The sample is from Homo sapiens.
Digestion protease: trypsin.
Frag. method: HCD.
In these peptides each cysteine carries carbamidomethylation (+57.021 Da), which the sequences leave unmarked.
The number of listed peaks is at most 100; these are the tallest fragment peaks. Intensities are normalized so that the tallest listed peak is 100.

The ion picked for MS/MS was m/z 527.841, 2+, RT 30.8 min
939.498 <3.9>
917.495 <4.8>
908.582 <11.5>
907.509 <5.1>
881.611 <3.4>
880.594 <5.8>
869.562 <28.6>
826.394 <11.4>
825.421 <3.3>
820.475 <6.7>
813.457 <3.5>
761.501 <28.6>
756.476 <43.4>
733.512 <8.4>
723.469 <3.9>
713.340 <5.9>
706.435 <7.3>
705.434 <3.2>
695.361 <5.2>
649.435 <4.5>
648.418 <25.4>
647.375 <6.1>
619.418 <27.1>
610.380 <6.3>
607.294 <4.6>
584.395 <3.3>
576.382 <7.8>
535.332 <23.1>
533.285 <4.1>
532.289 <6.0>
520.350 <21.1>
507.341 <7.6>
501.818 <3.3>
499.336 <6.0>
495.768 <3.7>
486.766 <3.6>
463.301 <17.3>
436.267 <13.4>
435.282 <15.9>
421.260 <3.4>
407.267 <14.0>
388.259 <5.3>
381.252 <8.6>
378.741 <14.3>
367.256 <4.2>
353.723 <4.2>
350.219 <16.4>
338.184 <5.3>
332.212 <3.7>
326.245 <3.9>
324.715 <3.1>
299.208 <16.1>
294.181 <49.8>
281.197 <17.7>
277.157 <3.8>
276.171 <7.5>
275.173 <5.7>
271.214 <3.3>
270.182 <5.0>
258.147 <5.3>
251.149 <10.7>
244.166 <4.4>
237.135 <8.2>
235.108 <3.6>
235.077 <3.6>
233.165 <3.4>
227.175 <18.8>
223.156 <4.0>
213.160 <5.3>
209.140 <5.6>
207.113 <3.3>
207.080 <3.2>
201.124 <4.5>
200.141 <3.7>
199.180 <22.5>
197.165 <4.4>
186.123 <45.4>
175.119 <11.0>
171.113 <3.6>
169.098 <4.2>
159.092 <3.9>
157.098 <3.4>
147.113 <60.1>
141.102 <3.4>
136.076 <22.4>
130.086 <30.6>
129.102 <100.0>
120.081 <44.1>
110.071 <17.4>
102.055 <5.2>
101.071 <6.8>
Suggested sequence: GKLHVLLFK
Confidence in the match: almost certain
Could also be: none
Modified residues: none
Chemical formula: C52H87N13O10
Monoisotopic mass: 1053.6699 Da
Matched intensity: 75%
Bonds covered: 8 of 8
Ions assigned:
129.102	y1-H2O
147.113	y1
294.181	y2
186.123	b2
120.081	immonium F
756.476	y6
130.086	y1-NH3
761.501	b7
869.562	y7
619.418	y5
648.418	b6
535.332	b5
199.180	internal LL-CO
520.350	y4
227.175	internal LL
281.197	b3-H2O
110.071	immonium H
463.301	internal LHVL
350.219	internal LHV
299.208	b3
435.282	y7^2
378.741	y6^2
407.267	y3
436.267	b4
251.149	internal LH
381.252	b7^2
733.512	a7
237.135	internal HV
507.341	a5
276.171	y2-H2O
499.336	y8^2
209.140	internal HV-CO
213.160	internal VL
169.098	b2-NH3
223.156	internal LH-CO
326.245	internal VLL
277.157	y2-NH3
271.214	a3
324.715	b6^2